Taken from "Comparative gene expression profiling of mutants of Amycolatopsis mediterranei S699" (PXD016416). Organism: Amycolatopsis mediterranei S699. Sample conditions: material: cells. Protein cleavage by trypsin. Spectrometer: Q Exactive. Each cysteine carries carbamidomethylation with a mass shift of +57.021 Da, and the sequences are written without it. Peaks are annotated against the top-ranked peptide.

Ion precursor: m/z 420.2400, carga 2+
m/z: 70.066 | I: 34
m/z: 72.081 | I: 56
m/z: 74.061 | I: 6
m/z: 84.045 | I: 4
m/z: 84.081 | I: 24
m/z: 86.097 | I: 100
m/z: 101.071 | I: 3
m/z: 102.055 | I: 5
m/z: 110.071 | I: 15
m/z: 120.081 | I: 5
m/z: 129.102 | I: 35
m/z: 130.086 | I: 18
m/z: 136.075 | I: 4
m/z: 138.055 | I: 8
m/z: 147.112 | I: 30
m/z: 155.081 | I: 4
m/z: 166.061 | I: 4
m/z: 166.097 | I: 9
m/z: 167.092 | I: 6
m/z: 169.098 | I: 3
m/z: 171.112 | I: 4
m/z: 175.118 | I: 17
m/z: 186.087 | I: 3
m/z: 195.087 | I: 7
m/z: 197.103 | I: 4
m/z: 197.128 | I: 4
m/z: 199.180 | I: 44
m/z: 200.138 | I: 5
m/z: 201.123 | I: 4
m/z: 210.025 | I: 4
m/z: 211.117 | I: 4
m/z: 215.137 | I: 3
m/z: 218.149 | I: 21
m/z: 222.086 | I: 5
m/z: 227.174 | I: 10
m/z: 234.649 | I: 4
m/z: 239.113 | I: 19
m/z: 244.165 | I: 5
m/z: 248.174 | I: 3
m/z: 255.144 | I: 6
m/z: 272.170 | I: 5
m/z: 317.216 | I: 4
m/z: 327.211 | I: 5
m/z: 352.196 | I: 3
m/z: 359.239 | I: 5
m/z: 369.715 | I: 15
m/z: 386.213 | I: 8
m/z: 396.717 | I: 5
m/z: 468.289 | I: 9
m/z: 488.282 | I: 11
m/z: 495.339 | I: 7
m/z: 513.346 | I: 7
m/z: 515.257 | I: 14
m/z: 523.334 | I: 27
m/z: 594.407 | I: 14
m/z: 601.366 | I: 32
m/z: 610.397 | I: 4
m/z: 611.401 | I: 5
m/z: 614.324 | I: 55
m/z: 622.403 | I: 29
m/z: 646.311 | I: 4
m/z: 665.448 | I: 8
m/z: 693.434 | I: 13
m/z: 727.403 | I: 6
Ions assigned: 175.118 is y1 +R, 359.239 is y3 +LA, 488.282 is y4 +E, 601.366 is y5 +L, 369.715 is y6 2+ +H, 239.113 is b2 +TH, 352.196 is b3 +L, 74.061 is a1, 211.117 is a2, 84.045 is immonium E-H2O, 86.097 is immonium L/I, 102.055 is immonium E, 110.071 is immonium H
Peptide call: THLELAR, 0.98
Modified residues: none
Elemental formula: C36H62N12O11
Calculated monoisotopic mass: 838.4661 Da
Cleavages seen: 5 of 6
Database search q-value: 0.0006
Precursor neutral mass: 838.465 Da
Probably mixed in: GRLPVVAK/2 at m/z 420.28, with 147.112 is y1, 218.149 is y2, 317.216 is y3, 327.211 is b3, 523.334 is b5, 622.403 is b6, 693.434 is b7